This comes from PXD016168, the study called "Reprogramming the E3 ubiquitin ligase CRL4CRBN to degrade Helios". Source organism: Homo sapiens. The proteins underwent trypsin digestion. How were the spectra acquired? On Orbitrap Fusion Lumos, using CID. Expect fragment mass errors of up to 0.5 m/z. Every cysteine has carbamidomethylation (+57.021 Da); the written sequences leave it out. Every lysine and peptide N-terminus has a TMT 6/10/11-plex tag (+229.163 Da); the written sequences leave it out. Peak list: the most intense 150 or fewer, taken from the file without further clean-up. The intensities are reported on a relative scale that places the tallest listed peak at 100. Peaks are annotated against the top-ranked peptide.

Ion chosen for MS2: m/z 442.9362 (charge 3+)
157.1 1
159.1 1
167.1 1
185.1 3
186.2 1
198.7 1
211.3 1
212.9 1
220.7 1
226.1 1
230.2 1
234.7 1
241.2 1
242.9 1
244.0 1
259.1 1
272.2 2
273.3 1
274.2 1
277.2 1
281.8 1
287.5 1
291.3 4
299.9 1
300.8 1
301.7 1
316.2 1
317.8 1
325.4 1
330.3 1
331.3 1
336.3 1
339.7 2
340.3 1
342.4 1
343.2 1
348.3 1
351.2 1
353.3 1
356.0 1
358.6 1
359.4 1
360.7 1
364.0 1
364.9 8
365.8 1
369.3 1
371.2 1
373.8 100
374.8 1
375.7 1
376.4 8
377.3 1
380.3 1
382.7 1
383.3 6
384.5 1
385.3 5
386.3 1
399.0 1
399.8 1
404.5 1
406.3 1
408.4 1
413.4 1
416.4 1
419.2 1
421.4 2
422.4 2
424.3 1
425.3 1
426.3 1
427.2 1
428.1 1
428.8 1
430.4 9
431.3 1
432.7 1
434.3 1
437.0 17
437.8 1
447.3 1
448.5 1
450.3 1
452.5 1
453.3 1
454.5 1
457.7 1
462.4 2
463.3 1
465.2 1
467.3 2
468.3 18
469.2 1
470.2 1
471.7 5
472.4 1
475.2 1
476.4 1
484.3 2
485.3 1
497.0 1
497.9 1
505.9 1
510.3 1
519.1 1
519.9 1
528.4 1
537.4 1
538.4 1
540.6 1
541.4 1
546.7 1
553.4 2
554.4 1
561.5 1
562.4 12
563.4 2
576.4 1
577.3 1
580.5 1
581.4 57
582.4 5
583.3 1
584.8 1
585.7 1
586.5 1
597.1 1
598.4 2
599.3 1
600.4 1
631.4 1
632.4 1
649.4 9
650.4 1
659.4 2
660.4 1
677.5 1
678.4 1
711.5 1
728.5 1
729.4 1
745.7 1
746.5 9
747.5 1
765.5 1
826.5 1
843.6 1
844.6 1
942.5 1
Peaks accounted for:
ion	m/z
b3++	291.3
y4-H2O++	364.9
y4++	373.8
y1	376.4
y1 iso1	377.3
b5++	383.3
y5++	430.4
precursor-H2O+++	437.0
b2	468.3
b2 iso1	469.2
a3	553.4
y2	562.4
y2 iso1	563.4
b3	581.4
b3 iso1	582.4
y3	649.4
y3 iso1	650.4
y4	746.5
y4 iso1	747.5
Sequences that fit:
1. THLPSWK, 0.99
Modified residues: only the fixed ones
Calculated mass: 1325.7862 Da
Mass error: +0.5 ppm
Explained intensity: 77%
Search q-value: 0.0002
From protein: Zinc finger protein 22 (ZNF22, P17026)
Position in protein: 206-212
Organism: Homo sapiens
Neutral mass: 1325.787 Da